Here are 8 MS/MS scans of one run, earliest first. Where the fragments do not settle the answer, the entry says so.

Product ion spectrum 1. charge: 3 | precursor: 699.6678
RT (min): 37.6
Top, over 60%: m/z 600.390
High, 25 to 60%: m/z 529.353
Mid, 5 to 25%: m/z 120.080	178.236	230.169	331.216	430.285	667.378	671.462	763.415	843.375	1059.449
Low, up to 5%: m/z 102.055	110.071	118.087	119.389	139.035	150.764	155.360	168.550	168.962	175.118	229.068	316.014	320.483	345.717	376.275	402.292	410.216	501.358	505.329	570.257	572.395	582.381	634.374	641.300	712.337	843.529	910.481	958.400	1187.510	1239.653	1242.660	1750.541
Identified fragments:
175.12	y1 +R
570.26	y4 +HEE
641.30	y5 +A
712.34	y6 +A
843.38	y7 +M
958.40	y8 +D
1059.45	y9 +T
1187.51	y10 +Q
505.33	b2 +K[+229.1629]F
634.37	b3 +E
763.42	b4 +E
910.48	b5 +F
102.06	imm E
110.07	imm H
120.08	imm F
230.17	tag ion
Top candidate: K[+229.1629]FEEFQTDMAAHEER, probability 98%
Monoisotopic mass: 2095.9836 Da
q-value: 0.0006
Order not shown by the fragments: K1-F2, H12-E14

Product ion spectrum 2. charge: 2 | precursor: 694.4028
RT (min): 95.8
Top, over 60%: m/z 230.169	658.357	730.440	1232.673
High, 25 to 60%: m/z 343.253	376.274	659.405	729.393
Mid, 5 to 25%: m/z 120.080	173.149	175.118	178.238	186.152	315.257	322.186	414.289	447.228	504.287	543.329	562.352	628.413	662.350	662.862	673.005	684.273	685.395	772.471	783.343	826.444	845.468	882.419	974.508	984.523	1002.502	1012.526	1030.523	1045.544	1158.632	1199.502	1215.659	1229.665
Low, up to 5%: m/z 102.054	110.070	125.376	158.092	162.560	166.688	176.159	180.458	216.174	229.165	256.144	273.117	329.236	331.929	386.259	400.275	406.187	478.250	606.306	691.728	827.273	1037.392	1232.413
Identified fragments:
376.27	y1 +K[+229.1629]
562.35	y2 +W
659.41	y3 +P
730.44	y4 +A
845.47	y5 +D
974.51	y6 +E
1045.54	y7 +A
343.25	b1 +[+229.1629]-L
414.29	b2 +A
543.33	b3 +E
658.36	b4 +D
729.39	b5 +A
826.44	b6 +P
1012.53	b7 +W
315.26	a1
984.52	a7
685.40	precursor-H2O++
102.05	imm E
230.17	tag ion
Top candidate: [+229.1629]-LAEDAPWK[+229.1629], probability 99%
Monoisotopic mass: 1386.7913 Da
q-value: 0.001
Order not shown by the fragments: none

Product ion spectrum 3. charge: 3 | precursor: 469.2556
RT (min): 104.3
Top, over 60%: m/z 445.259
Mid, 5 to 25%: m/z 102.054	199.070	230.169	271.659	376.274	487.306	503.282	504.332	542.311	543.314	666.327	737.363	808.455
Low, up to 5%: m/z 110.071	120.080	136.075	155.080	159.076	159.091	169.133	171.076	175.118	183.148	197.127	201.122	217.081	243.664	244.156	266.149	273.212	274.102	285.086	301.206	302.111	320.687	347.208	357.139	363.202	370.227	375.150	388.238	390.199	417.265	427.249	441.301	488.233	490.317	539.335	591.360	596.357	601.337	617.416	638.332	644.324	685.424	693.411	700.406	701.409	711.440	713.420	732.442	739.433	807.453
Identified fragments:
376.27	y1 +K[+229.1629]
504.33	y2 +Q
617.42	y3 +I
732.44	y4 +D
159.08	b2 +SA
274.10	b3 +D
375.15	b4 +T
488.23	b5 +L
487.31	y2-NH3
244.16	y2-NH3++
357.14	b4-H2O
159.09	imm W
230.17	tag ion
Top candidate: SADTLWDIQK[+229.1629], probability 99%
Monoisotopic mass: 1404.7452 Da
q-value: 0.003
Order not shown by the fragments: S1-A2

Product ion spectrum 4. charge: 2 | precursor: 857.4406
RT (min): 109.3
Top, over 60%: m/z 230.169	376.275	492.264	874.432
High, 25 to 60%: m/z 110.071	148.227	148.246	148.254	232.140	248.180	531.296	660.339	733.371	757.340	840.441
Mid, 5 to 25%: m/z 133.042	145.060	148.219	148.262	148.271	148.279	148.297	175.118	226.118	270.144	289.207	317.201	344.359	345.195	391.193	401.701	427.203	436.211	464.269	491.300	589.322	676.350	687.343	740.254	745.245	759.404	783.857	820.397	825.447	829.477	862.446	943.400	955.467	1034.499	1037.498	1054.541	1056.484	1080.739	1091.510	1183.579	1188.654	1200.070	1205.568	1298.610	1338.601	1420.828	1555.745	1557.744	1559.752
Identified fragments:
376.28	y1 +K[+229.1629]
491.30	y2 +D
840.44	y4 +YW
955.47	y5 +N[+0.9840]
1054.54	y6 +V
1183.58	y7 +E
1298.61	y8 +D
317.20	b1 +[+229.1629]-S
531.30	b3 +VD
660.34	b4 +E
759.40	b5 +V
874.43	b6 +N[+0.9840]
1037.50	b7 +Y
1338.60	b9 +WD
1205.57	b8-H2O
289.21	a1
230.17	tag ion
Top candidate: [+229.1629]-SVDEVN[+0.9840]YWDK[+229.1629], probability 99%
Monoisotopic mass: 1712.8663 Da
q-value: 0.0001
Order not shown by the fragments: none

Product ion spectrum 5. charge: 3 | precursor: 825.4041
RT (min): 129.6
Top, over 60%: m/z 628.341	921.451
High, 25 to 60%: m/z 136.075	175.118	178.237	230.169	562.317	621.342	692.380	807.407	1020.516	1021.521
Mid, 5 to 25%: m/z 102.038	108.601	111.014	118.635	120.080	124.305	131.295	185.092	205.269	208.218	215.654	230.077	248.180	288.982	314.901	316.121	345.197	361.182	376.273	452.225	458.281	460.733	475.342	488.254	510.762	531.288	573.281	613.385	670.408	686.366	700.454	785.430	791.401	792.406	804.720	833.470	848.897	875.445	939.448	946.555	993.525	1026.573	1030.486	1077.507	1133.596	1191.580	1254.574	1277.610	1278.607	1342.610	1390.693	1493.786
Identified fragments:
175.12	y1 +R
361.18	y3 +AD
531.29	y5 +GI
628.34	y6 +P
791.40	y7 +Y
1254.57	y12
345.20	b1 +[+229.1629]-D
458.28	b2 +L
621.34	b3 +Y
692.38	b4 +A
807.41	b5 +N[+0.9840]
921.45	b6 +N
1020.52	b7 +V
1133.60	b8 +L
1277.61	y13-CH4SO
1390.69	y14-CH4SO
230.08	int. N[+0.9840]N
136.08	imm Y
230.17	tag ion
792.41	y7 13C
1021.52	b7 13C
1278.61	y13-CH4SO 13C
Top candidate: [+229.1629]-DLYAN[+0.9840]NVLSGGTTM[+15.9949]YPGIADR, probability 95%
Monoisotopic mass: 2473.1998 Da
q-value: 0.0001
Order not shown by the fragments: G10-M14, G17-I18, A19-D20

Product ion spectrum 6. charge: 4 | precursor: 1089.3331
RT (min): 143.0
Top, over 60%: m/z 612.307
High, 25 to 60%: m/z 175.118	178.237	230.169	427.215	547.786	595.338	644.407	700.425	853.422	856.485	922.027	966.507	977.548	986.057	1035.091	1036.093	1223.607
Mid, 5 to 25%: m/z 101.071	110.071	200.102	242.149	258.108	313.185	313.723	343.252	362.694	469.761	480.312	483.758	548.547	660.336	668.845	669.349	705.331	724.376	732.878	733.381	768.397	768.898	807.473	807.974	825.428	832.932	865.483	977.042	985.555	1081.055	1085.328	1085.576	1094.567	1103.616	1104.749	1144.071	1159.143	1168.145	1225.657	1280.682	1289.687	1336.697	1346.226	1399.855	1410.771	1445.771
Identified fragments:
175.12	y1 +R
644.41	y6
856.49	y8 +PD
1399.86	y11 +VSK[+229.1629]
700.43	y11++
807.47	y13++ +VD
985.56	y16++ +QID
1035.09	y17++ +V
1103.62	y18++ +H
343.25	b1 +[+229.1629]-L
480.31	b2 +H
595.34	b3 +D
724.38	b4 +E
362.69	b4++
853.42	b5 +E
427.22	b5++
966.51	b6 +I
483.76	b6++
1094.57	b7 +Q
547.79	b7++
1223.61	b8 +E
612.31	b8++
1336.70	b9 +L
668.85	b9++
732.88	b10++ +Q
768.40	b11++ +A
977.04	y16-NH3++
1159.14	y19-NH3++
1280.68	y21-NH3++
660.34	b9-NH3++
825.43	a5
200.10	int. QA
242.15	int. IQ
258.11	int. QE
313.19	int. LQA
101.07	imm Q
110.07	imm H
230.17	tag ion
669.35	b9++ 13C
733.38	b10++ 13C
768.90	b11++ 13C
807.97	y13++ 13C
977.55	y16-NH3++ 13C
986.06	y16++ 13C
Top candidate: [+229.1629]-LHDEEIQELQAQIQDQHVQIDVDVSK[+229.1629]PDLTAALR at M+1, probability 45% or [+229.1629]-LHDEEIQELQAQIQDQ[+0.9840]HVQIDVDVSK[+229.1629]PDLTAALR, probability 40% or anything else, probability 15%
Deamidation and a 13C precursor both add about 1 Da.

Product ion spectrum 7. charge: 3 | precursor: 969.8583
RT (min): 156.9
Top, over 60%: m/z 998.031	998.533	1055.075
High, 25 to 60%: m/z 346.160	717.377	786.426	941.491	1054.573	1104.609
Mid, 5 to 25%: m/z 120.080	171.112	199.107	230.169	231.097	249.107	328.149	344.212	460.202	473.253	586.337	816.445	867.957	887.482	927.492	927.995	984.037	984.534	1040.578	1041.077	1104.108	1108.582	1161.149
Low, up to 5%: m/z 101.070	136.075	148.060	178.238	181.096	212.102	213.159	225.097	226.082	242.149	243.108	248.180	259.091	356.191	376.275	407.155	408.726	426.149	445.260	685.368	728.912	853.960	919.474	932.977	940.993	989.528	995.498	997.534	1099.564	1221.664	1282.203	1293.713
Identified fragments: none
Top candidate: no reliable match

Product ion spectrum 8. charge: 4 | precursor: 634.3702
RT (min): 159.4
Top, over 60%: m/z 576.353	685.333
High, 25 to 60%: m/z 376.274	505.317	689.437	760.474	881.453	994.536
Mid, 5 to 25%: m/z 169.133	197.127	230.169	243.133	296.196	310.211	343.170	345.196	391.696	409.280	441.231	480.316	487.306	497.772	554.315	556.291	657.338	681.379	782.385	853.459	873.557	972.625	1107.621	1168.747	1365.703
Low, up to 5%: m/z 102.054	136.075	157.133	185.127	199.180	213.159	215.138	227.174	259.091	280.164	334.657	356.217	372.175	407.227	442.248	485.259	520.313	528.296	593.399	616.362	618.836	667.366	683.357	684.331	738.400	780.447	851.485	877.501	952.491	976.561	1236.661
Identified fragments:
376.27	y1 +K[+229.1629]
505.32	y2 +E
576.35	y3 +A
689.44	y4 +L
760.47	y5 +A
873.56	y6 +L
972.63	y7 +V
1168.75	y9 +PV
345.20	b1 +[+229.1629]-D
442.25	b2 +P
556.29	b3 +N
685.33	b4 +E
782.39	b5 +P
881.45	b6 +V
994.54	b7 +L
1107.62	b8 +L
1236.66	b9 +E
1365.70	b10 +E
487.31	y2-H2O
280.16	y3-NH3++
528.30	a3
657.34	a4
853.46	a6
157.13	int. LA-CO
169.13	int. PV-CO
185.13	int. LA
197.13	int. PV
199.18	int. LL-CO
213.16	int. VL
215.14	int. LE-CO
227.17	int. LL
243.13	int. LE
259.09	int. EE
296.20	int. PVV
310.21	int. PVL
356.22	int. LLE
372.18	int. LEE
409.28	int. PVVL
480.32	int. PVVLA
485.26	int. LLEE
593.40	int. PVVLAL
681.38	int. PVLLEE
102.05	imm E
230.17	tag ion
Top candidate: [+229.1629]-DPNEPVLLEEPVVLALAEK[+229.1629] at M+1, probability 99%
Monoisotopic mass: 2532.4457 Da
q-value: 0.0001
Order not shown by the fragments: P11-V12

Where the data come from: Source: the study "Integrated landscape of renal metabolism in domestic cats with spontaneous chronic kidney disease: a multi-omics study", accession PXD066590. Taxonomy: Felis catus. Experimental condition: material: kidney cortex. The proteins were cleaved with trypsin. Instrument = Orbitrap Fusion Lumos.